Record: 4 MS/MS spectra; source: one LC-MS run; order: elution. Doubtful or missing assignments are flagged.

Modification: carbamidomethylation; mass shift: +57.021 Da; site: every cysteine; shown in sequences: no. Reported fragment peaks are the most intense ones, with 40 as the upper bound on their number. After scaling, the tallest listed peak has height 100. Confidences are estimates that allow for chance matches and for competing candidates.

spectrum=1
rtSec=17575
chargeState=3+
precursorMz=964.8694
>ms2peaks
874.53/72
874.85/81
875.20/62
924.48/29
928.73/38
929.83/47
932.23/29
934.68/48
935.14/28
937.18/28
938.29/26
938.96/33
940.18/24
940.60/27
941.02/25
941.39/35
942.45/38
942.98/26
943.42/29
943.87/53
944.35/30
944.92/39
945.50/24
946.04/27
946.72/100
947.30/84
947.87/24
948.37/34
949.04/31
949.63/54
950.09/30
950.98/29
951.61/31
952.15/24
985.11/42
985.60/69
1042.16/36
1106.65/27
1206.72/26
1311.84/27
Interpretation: unassigned

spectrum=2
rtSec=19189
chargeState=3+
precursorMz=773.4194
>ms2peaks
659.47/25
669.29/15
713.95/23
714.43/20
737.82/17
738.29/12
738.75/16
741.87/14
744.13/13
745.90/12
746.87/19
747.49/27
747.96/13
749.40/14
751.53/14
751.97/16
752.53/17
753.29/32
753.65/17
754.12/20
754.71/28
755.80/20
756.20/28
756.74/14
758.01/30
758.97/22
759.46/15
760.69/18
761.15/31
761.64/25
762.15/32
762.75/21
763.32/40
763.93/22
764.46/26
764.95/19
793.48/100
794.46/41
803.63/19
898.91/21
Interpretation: VIDALFPVTLGGTAAVPGAFGCGK
Match confidence: 35%
Fragment annotation: 793.48 -> y8+, 659.47 -> b6+, 763.32 -> b16++, 794.46 -> y8+ isotope

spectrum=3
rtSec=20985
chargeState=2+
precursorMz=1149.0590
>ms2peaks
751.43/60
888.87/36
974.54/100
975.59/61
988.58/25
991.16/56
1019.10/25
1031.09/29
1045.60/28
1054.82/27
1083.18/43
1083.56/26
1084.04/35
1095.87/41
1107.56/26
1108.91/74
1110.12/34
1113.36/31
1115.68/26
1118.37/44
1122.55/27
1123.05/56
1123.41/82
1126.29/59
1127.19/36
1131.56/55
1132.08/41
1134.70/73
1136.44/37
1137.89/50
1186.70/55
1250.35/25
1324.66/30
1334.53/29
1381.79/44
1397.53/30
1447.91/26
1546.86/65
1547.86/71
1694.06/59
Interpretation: AGPFGQLFRPDNFVFGQTGAGN
Match confidence: 90%
Modified residues: none | Matched intensity: 35% | Cleavages seen: 7 of 21
Fragment annotation: 751.43 -> y8+, 974.54 -> b9+, 1186.70 -> b11+, 1447.91 -> b13+, 1546.86 -> b14+, 1694.06 -> b15+, 1019.10 -> b19++, 1083.18 -> b21++, 1045.60 -> b20-H2O++, 1054.82 -> b20++ or b10-NH3+, 975.59 -> b9+ isotope, 1547.86 -> b14+ isotope

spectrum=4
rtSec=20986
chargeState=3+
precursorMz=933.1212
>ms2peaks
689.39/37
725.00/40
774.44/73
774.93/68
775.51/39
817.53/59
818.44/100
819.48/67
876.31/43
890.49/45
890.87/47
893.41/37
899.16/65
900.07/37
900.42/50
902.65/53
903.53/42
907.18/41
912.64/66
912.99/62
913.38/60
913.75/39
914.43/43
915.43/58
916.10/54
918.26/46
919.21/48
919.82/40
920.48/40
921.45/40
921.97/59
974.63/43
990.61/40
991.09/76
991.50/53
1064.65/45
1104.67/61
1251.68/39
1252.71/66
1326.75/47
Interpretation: AGPFGQLFRPDNFVFGQ[Deamidated]TGAGNNWAK
Match confidence: 35%
Close rivals: AGPFGQLFRPDN[Deamidated]FVFGQTGAGNNWAK, 30%
The fragments leave the site open.
Fragment annotation for the leading candidate: 689.39 -> y6+, 817.53 -> y8+, 918.26 -> y9+, 1104.67 -> y11+, 1251.68 -> y12+, 912.64 -> y17++, 990.61 -> y18++, 818.44 -> b8+, 974.63 -> b9+, 876.31 -> b16++, 819.48 -> b8+ isotope

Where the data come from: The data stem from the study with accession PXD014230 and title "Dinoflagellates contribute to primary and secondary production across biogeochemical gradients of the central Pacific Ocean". Experimental condition: organism: marine plankton community; material: particulate biomass on filter; setting: 600 m depth; station: 5. Enzymatic digestion was performed using trypsin. What were the spectra measured on? Orbitrap Fusion. Fragment m/z values are accurate only to about 0.5.